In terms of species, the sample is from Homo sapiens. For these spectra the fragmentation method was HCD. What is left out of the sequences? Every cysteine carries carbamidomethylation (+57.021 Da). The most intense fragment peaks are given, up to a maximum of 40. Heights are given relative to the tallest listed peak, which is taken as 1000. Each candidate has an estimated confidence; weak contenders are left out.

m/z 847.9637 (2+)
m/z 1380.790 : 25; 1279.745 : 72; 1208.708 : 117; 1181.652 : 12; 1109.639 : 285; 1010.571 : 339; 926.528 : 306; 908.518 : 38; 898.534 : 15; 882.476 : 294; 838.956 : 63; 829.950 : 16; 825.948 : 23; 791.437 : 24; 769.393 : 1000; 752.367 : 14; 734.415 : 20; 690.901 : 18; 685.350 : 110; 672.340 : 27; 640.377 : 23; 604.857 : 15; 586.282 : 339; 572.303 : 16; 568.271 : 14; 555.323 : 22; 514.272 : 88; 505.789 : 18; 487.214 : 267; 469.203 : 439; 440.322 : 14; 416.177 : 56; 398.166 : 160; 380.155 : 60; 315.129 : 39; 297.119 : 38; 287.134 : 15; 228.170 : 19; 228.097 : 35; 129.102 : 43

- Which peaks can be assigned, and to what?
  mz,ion
514.272,y6
672.340,y8 +GT
769.393,y9 +P
882.476,y10 +I
1010.571,y11 +K
505.789,y11++
1109.639,y12 +V
555.323,y12++
1208.708,y13 +V
604.857,y13++
1279.745,y14 +A
640.377,y14++
1380.790,y15 +T
690.901,y15++
734.415,y16++ +S
791.437,y17++ +N
228.097,b2 +(+42.01)-AN
315.129,b3 +S
416.177,b4 +T
487.214,b5 +A
586.282,b6 +V
685.350,b7 +V
926.528,b9 +KI
1181.652,b12 +PGT
752.367,y9-NH3
297.119,b3-H2O
398.166,b4-H2O
469.203,b5-H2O
568.271,b6-H2O
908.518,b9-H2O
287.134,a3
898.534,a9
838.956,precursor-H2O++
228.170,int VK
440.322,int VVKI

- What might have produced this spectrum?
  (+42.01)-ANSTAVVKIPGTPGAGGR
Estimated confidence: 99%

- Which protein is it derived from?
  Transcription initiation factor TFIID subunit 12 (TAF12, Q16514), residues 32 to 49.